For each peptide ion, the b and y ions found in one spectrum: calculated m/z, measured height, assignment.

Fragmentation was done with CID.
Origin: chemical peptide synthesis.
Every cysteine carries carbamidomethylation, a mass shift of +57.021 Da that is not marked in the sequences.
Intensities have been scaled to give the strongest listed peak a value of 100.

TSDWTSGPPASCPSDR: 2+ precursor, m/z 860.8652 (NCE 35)
290.146 : 1% (y2)
304.114 : 2% (b3)
377.178 : 1% (y3)
445.195 : 1% (y8++)
474.231 : 37% (y4)
490.193 : 6% (b4)
493.722 : 5% (y9++)
522.232 : 1% (y10++)
565.748 : 1% (y11++)
591.241 : 8% (b5)
616.272 : 5% (y12++)
634.261 : 26% (y5)
678.273 : 7% (b6)
709.312 : 16% (y13++)
721.293 : 29% (y6)
735.294 : 14% (b7)
766.825 : 8% (y14++)
792.331 : 5% (y7)
810.341 : 1% (y15++)
832.347 : 3% (b8)
889.383 : 13% (y8)
929.400 : 1% (b9)
986.436 : 100% (y9)
1000.437 : 11% (b10)
1043.458 : 68% (y10)
1087.469 : 9% (b11)
1130.490 : 63% (y11)
1231.537 : 29% (y12)
1247.500 : 18% (b12)
1344.552 : 1% (b13)
1417.616 : 1% (y13)
1431.584 : 1% (b14)
1532.643 : 1% (y14)
1546.611 : 3% (b15)

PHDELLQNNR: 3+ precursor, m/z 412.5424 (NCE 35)
175.119 : 4% (y1)
202.106 : 2% (y3++)
235.119 : 1% (b2)
266.135 : 24% (y4++)
289.162 : 4% (y2)
296.640 : 8% (b5++)
322.677 : 25% (y5++)
350.146 : 1% (b3)
353.182 : 100% (b6++)
379.219 : 2% (y6++)
403.205 : 72% (y3)
417.211 : 1% (b7++)
443.741 : 1% (y7++)
474.233 : 8% (b8++)
479.188 : 7% (b4)
501.254 : 1% (y8++)
531.254 : 99% (b9++)
531.263 : 99% (y4)
569.784 : 2% (y9++)
592.273 : 68% (b5)
644.347 : 5% (y5)
705.357 : 19% (b6)
833.415 : 1% (b7)

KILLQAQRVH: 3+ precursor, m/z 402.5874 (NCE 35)
128.076 : 1% (y2++)
156.077 : 19% (y1)
178.139 : 1% (b3++)
206.127 : 1% (y3++)
234.681 : 1% (b4++)
242.186 : 4% (b2)
255.145 : 3% (y2)
270.156 : 3% (y4++)
298.710 : 3% (b5++)
305.675 : 8% (y5++)
334.229 : 2% (b6++)
355.270 : 4% (b3)
369.704 : 10% (y6++)
398.258 : 1% (b7++)
411.246 : 9% (y3)
426.246 : 16% (y7++)
468.354 : 27% (b4)
476.309 : 9% (b8++)
482.788 : 79% (y8++)
525.843 : 16% (b9++)
539.305 : 100% (y4)
539.330 : 100% (y9++)
596.413 : 4% (b5)
610.342 : 20% (y5)
667.450 : 1% (b6)
738.401 : 5% (y6)
795.509 : 1% (b7)
851.485 : 2% (y7)
951.610 : 1% (b8)
964.569 : 1% (y8)

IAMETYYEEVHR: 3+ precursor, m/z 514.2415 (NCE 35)
156.593 : 1% (y2++)
175.119 : 1% (y1)
185.128 : 6% (b2)
206.127 : 1% (y3++)
312.178 : 1% (y2)
316.169 : 1% (b3)
335.169 : 1% (y5++)
411.246 : 2% (y3)
416.701 : 1% (y6++)
445.212 : 1% (b4)
498.233 : 2% (y7++)
540.289 : 1% (y4)
546.259 : 1% (b5)
548.757 : 4% (y8++)
613.278 : 9% (y9++)
669.331 : 3% (y5)
678.798 : 100% (y10++)
683.803 : 1% (b11++)
709.323 : 1% (b6)
714.317 : 36% (y11++)
832.395 : 1% (y6)
872.386 : 1% (b7)
995.458 : 1% (y7)
1001.428 : 1% (b8)
1096.506 : 1% (y8)
1130.471 : 1% (b9)
1229.539 : 1% (b10)

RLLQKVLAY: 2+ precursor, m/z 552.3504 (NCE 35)
182.081 : 25% (y1)
253.118 : 30% (y2)
256.171 : 1% (b4++)
270.192 : 9% (b2)
297.186 : 1% (y5++)
320.219 : 3% (b5++)
361.216 : 61% (y6++)
366.202 : 11% (y3)
369.753 : 24% (b6++)
383.277 : 36% (b3)
417.758 : 8% (y7++)
426.295 : 64% (b7++)
461.813 : 65% (b8++)
465.271 : 5% (y4)
474.300 : 2% (y8++)
511.335 : 100% (b4)
593.366 : 8% (y5)
639.430 : 44% (b5)
721.424 : 9% (y6)
738.498 : 77% (b6)
834.508 : 3% (y7)
851.583 : 48% (b7)
922.620 : 14% (b8)
947.592 : 3% (y8)

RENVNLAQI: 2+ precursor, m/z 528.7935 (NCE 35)
250.135 : 1% (b4++)
260.160 : 27% (y2)
286.151 : 2% (b2)
307.156 : 1% (b5++)
331.198 : 13% (y3)
363.698 : 19% (b6++)
399.217 : 61% (b7++)
400.194 : 20% (b3)
444.282 : 8% (y4)
463.246 : 100% (b8++)
499.262 : 15% (b4)
558.325 : 6% (y5)
613.305 : 13% (b5)
657.393 : 1% (y6)
726.389 : 47% (b6)
771.436 : 1% (y7)
797.426 : 81% (b7)
900.479 : 1% (y8)
925.485 : 16% (b8)

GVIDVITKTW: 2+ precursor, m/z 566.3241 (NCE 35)
205.097 : 38% (y1)
270.181 : 5% (b3)
306.145 : 77% (y2)
374.224 : 1% (y6++)
385.208 : 5% (b4)
413.755 : 4% (b8++)
434.240 : 28% (y3)
464.279 : 11% (b9++)
484.277 : 41% (b5)
488.279 : 20% (y8++)
535.287 : 33% (y4)
537.813 : 6% (y9++)
597.361 : 26% (b6)
648.372 : 46% (y5)
698.408 : 34% (b7)
747.440 : 8% (y6)
826.503 : 81% (b8)
862.467 : 16% (y7)
927.551 : 100% (b9)
975.551 : 3% (y8)

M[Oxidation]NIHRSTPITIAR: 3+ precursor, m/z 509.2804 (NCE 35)
175.119 : 8% (y1)
180.124 : 1% (y3++)
246.156 : 5% (y2)
262.086 : 11% (b2)
287.190 : 1% (y5++)
334.668 : 10% (b5++)
335.716 : 47% (y6++)
359.240 : 11% (y3)
375.170 : 21% (b3)
378.185 : 12% (b6++)
386.240 : 4% (y7++)
428.708 : 71% (b7++)
429.756 : 11% (y8++)
460.288 : 55% (y4)
477.235 : 40% (b8++)
512.229 : 1% (b4)
533.777 : 10% (b9++)
573.372 : 15% (y5)
576.336 : 73% (y10++)
584.301 : 7% (b10++)
632.878 : 29% (y11++)
640.843 : 9% (b11++)
668.330 : 4% (b5)
670.425 : 100% (y6)
676.361 : 8% (b12++)
689.899 : 21% (y12++)
755.362 : 3% (b6)
771.472 : 4% (y7)
856.409 : 22% (b7)
858.504 : 6% (y8)
1014.605 : 1% (y9)
1066.546 : 1% (b9)

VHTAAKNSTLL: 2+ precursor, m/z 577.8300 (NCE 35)
237.135 : 56% (b2)
245.186 : 7% (y2)
338.182 : 14% (b3)
338.205 : 14% (y6++)
346.234 : 1% (y3)
361.701 : 2% (b7++)
405.217 : 1% (b8++)
409.219 : 6% (b4)
409.243 : 6% (y8++)
433.266 : 1% (y4)
455.741 : 5% (b9++)
459.766 : 1% (y9++)
480.257 : 9% (b5)
512.283 : 100% (b10++)
528.296 : 25% (y10++)
547.309 : 6% (y5)
608.352 : 4% (b6)
675.404 : 5% (y6)
722.394 : 2% (b7)
746.441 : 9% (y7)
809.426 : 4% (b8)
817.478 : 24% (y8)
910.474 : 8% (b9)
918.525 : 90% (y9)
1023.558 : 5% (b10)